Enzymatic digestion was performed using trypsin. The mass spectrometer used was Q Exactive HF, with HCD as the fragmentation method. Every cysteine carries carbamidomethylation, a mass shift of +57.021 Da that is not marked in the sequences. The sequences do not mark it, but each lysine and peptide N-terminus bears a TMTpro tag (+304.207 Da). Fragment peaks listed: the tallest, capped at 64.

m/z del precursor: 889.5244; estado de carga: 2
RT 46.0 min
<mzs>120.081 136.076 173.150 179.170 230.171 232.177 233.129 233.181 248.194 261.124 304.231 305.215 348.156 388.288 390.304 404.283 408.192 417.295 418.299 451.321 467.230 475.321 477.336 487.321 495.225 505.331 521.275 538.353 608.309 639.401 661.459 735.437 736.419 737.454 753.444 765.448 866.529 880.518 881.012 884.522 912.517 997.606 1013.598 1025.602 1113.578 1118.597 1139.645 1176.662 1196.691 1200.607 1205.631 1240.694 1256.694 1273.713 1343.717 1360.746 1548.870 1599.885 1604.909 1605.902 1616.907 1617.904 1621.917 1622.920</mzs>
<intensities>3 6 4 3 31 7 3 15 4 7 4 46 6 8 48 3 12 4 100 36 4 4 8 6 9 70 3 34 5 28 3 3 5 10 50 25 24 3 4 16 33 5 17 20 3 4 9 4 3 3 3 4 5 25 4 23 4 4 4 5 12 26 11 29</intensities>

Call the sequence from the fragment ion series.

Given a precursor m/z of 889.5244 and a charge of 2+, the neutral mass equals 1777.034 Da.

y ladder, starting at 19.018 for water plus a proton, read from the C-terminus:
y1 451.321: +432.303 = K(+304.21)
y2 538.353: +87.032 = S
y3 639.401: +101.048 = T
y4 753.444: +114.043 = N
y5 866.529: +113.085 = L/I
y6 1013.598: +147.069 = F
y7 1176.662: +163.064 = Y
y8 1273.713: +97.051 = P
y9 1360.746: +87.033 = S
MH+ exceeds the last y ion by 417.30, corresponding to L/I with the terminal +304.21

b ladder, read from the N-terminal end, beginning with a proton (1.007):
b1 418.299: +417.292 = L/I with the terminal +304.21
b2 505.331: +87.032 = S
b4 765.448: +260.117 = perhaps L/I + M(+15.99), or P + Y (order unknown)
b5 912.517: +147.069 = F
b6 1025.602: +113.085 = L/I
b7 1139.645: +114.043 = N
b8 1240.694: +101.049 = T
Going from the last b ion to the whole peptide (MH+ minus water): 519.34 = perhaps K(+304.21) + S (order unknown)

Spectrum assigned to ISPYFINTSK (calc. 1777.027 Da). Telling L from I takes more than these masses.

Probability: 0.99
Assignments: 120.081: immonium F, 136.076: immonium Y, 233.129: internal PY-CO, 261.124: internal PY, 305.215: cleaved tag, 348.156: internal SPY, 390.304: a1, 408.192: internal PYF, 418.299: b1, 451.321: y1, 477.336: a2, 487.321: b2-H2O, 495.225: internal SPYF, 505.331: b2, 521.275: internal PYFI, 538.353: y2, 639.401: y3, 735.437: y4-H2O, 736.419: y4-NH3, 737.454: a4, 753.444: y4, 765.448: b4, 866.529: y5, 880.518: precursor-H2O^2, 881.012: precursor-NH3^2, 884.522: a5, 912.517: b5, 997.606: a6, 1013.598: y6, 1025.602: b6, 1139.645: b7, 1176.662: y7, 1240.694: b8, 1256.694: y8-NH3, 1273.713: y8, 1343.717: y9-NH3, 1360.746: y9